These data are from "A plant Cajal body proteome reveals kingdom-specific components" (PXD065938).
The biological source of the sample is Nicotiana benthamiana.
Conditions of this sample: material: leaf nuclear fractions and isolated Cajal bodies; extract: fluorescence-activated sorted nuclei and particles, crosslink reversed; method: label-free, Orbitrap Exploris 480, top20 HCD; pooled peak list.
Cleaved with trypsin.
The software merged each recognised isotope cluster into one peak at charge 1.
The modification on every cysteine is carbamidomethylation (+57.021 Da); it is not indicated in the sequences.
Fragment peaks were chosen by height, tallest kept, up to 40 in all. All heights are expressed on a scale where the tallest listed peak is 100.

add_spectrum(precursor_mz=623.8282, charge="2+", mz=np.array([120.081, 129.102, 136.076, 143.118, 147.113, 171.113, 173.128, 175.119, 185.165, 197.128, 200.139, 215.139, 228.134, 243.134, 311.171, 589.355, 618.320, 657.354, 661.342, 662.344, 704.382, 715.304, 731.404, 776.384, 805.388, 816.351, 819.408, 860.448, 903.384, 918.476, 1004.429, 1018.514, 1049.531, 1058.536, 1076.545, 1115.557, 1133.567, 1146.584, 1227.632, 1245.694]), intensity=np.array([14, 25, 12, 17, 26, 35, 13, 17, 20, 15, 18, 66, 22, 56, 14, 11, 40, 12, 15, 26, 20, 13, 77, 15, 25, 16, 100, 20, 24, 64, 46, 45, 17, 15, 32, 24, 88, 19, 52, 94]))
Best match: LGGTVDDTELVK
Assignment confidence: high, 99%
Precursor mass error: -2.7 ppm; Cleavages seen: 8 of 11; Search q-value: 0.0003
Peak identities: 129.102: y1-H2O+ | 143.118: a2+ | 147.113: y1+ | 171.113: b2+ | 200.139: a3+ | 228.134: b3+ | 311.171: b4-H2O+ | 589.355: y5+ | 704.382: y6+ | 819.408: y7+ | 918.476: y8+ | 1058.536: y10-H2O+ | 1076.545: y10+ | 1115.557: y11-H2O+ | 1133.567: y11+